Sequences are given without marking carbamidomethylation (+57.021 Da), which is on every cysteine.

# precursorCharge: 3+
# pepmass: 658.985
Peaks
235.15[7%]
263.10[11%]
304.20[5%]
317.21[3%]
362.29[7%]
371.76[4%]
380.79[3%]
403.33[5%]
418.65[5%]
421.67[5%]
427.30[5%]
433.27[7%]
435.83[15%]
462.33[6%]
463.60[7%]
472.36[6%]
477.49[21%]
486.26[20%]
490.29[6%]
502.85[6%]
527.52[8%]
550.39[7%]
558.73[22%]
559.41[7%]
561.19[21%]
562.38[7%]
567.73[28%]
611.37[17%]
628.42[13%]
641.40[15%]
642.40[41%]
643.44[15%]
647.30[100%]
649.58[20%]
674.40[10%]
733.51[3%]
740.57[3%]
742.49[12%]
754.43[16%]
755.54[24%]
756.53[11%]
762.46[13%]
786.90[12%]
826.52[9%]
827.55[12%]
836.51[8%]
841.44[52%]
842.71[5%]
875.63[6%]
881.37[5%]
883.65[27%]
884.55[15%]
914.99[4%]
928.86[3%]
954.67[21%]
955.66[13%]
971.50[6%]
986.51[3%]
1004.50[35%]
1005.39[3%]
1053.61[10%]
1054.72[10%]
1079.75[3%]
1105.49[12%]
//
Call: FRVPQNQTYSFDDMVK (0.99)
Formula: C88H131N23O27S; Calculated mass: 1973.9305 Da; Intensity explained: 38%; Taxon: Staphylococcus aureus
What each peak is: 841.44 is y7 | 1004.50 is y8 | 567.73 is b9++ | 477.49 is b8-H2O++ | 486.26 is b8++ | 611.37 is b10++ or b5-NH3 | 754.43 is y6 | 435.83 is b7++ | 628.42 is b5 | 827.55 is y14-H2O++ | 1105.49 is y9 | 742.49 is b6 | 786.90 is y13++ | 674.40 is y11++ | 836.51 is y14++ | 472.36 is a4 | 502.85 is y8++ | 971.50 is b8 | 403.33 is b3 | 304.20 is b2 | 371.76 is b6++ | 733.51 is b12-H2O++ | 1005.39 is y8 isotope | 986.51 is y8-H2O

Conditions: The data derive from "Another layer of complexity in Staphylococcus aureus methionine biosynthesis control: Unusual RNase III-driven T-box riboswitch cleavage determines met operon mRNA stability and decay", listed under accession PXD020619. The sample derives from Staphylococcus aureus subsp. aureus str. Newman. Sample details: strain: Newman; material: cells; medium: chemically defined medium without methionine; treatment: methionine addition after methionine deprivation; dose: 10 mM methionine. Digestion was done with trypsin. Low-resolution MS/MS; allow 0.5 m/z on fragment masses.